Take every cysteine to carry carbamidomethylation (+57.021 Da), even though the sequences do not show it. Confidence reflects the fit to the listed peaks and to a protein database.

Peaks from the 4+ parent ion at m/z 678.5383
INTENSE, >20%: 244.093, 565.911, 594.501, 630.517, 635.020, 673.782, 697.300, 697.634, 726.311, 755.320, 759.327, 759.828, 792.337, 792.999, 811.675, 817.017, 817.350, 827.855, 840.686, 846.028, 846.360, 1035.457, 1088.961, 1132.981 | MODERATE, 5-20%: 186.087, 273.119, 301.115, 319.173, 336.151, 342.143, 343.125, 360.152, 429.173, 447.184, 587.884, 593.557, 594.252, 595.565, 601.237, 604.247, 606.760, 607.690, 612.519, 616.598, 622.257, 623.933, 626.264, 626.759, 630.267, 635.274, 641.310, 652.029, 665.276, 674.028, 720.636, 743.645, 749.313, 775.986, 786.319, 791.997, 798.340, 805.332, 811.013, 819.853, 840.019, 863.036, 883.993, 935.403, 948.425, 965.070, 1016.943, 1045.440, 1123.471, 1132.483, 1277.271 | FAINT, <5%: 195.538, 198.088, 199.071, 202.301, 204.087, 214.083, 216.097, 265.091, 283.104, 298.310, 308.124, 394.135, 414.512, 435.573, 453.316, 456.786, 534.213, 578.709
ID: SSSGQSSGYSQHGSGSGHSSGYGQHGSR isolated at M+1
Probability: 0.90
PTMs: none
Calculated mass: 2709.1148 Da
Explained intensity: 59%
Source protein: Hornerin (HRNR, Q86YZ3)
Protein positions: 236-263
Order taken from the database: G4-Q5, S10-Q11, G13-H18, S20-Y22, G23-H25, G26-R28
Assignments: {"186.087": "int GQ", "198.088": "int QS-H2O", "216.097": "int QS", "244.093": "b3-H2O", "273.119": "int SGQ", "301.115": "b4-H2O", "308.124": "int SGY", "319.173": "y3", "360.152": "int SSGQ", "429.173": "b5-H2O", "447.184": "b5", "534.213": "b6", "606.760": "y12-NH3 2+", "623.933": "y19 3+", "641.310": "y6", "673.782": "parent-H2O 4+", "674.028": "parent-NH3 4+", "697.300": "y21 3+", "697.634": "y21 3+ 13C", "726.311": "y22 3+", "755.320": "y23 3+", "759.327": "y16 2+", "759.828": "y16 2+ 13C", "817.017": "y25 3+", "817.350": "y25 3+ 13C", "827.855": "y17 2+", "846.028": "y26 3+", "846.360": "y26 3+ 13C", "935.403": "y19 2+", "948.425": "y9", "1016.943": "y20 2+", "1035.457": "y10", "1045.440": "y21 2+", "1088.961": "y22 2+", "1123.471": "y23-H2O 2+", "1132.483": "y23 2+", "1132.981": "y23 2+ 13C"}

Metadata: The biological material was derived from Homo sapiens. Sample conditions: strain: A549; material: cells; treatment: TNF-alpha; extract: FLAG-TNF receptor complex pull-down, in-gel digestion; method: SILAC labelling; fraction: 7. Protein digestion was performed with trypsin. Precursors were fragmented using HCD.